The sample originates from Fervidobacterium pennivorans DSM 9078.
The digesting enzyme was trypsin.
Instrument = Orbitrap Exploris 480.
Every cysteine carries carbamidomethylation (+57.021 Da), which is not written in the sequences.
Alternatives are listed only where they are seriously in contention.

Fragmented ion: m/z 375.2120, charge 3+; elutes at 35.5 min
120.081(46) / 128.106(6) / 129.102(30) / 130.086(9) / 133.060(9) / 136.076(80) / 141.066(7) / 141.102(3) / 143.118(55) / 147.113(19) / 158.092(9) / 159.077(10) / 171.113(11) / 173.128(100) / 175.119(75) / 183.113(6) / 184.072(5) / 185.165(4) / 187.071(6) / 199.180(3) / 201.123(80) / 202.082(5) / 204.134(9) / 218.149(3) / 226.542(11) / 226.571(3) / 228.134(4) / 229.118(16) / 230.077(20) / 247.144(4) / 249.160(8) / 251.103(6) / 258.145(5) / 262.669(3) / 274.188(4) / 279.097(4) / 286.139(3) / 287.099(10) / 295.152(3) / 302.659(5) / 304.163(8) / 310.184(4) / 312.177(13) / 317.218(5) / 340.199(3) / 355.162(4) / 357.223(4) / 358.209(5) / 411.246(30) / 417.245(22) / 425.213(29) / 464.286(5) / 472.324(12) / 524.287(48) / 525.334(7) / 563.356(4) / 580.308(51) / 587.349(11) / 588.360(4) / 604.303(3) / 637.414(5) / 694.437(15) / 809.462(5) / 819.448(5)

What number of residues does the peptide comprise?
10 residues in total.

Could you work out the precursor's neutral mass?
1122.614 Da, calculated as (m/z − 1.00728) × 3.

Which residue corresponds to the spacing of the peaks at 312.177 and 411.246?
Peak-to-peak difference 99.069; matches valine (V), residue mass 99.068.

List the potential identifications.
SINDGLIVHR
How sure: confident, 99%

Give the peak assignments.
y1-NH3 at 158.092; a2 at 173.128; y1 at 175.119; b2-H2O at 183.113; b2 at 201.123; y4²⁺ at 262.669; internal-DGL at 286.139; internal-NDG at 287.099; y2-NH3 at 295.152; y2 at 312.177; y3 at 411.246; y5 at 637.414; y6 at 694.437; y7 at 809.462

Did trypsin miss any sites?
No site was missed.

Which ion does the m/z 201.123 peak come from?
m/z 201.123, ion b2, the first 2 residues (SI), charge 1+.

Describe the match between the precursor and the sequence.
Expected m/z 375.2121; deviation -0.3 ppm.

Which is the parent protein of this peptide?
UvrD/REP helicase (Ferpe_1734, H9UE44), residues 782 to 791.